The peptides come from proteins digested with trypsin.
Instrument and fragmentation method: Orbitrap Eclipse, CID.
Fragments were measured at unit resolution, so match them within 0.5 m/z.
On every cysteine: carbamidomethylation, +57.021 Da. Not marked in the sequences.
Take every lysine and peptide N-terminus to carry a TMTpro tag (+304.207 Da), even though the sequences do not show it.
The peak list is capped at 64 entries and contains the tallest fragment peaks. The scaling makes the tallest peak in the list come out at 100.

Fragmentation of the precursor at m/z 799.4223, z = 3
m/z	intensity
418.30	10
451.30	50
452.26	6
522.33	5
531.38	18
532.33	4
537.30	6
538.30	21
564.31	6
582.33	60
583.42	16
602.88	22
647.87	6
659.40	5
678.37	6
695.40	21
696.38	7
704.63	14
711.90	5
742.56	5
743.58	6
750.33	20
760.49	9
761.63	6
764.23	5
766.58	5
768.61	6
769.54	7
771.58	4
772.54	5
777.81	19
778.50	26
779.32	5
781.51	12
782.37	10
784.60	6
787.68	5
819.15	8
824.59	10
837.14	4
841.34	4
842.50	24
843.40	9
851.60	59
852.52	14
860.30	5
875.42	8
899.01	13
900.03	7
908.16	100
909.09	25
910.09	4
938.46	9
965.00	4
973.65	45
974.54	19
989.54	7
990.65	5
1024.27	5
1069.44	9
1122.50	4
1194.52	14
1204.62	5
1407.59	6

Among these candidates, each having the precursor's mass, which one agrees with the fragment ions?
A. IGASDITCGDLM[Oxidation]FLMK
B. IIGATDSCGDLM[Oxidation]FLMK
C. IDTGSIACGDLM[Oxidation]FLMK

The answer is IIGATDSCGDLM[Oxidation]FLMK, option B.

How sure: firm, 99%
Ion assignments: {"b1": 418.30, "y1": 451.30, "y1 M+1": 452.26, "b2": 531.38, "b2 M+1": 532.33, "y2-H2O": 564.31, "y2": 582.33, "y2 M+1": 583.42, "b10++": 647.87, "b4": 659.40, "y3-NH3": 678.37, "y3": 695.40, "y3 M+1": 696.38, "b11++": 704.63, "b5": 760.49, "b12++": 777.81, "y4": 842.50, "y4 M+1": 843.40, "b13++": 851.60, "b6": 875.42, "b14-H2O++": 899.01, "b14++": 908.16, "b15++": 973.65, "y5": 989.54, "y5 M+1": 990.65, "b8": 1122.50, "b11": 1407.59}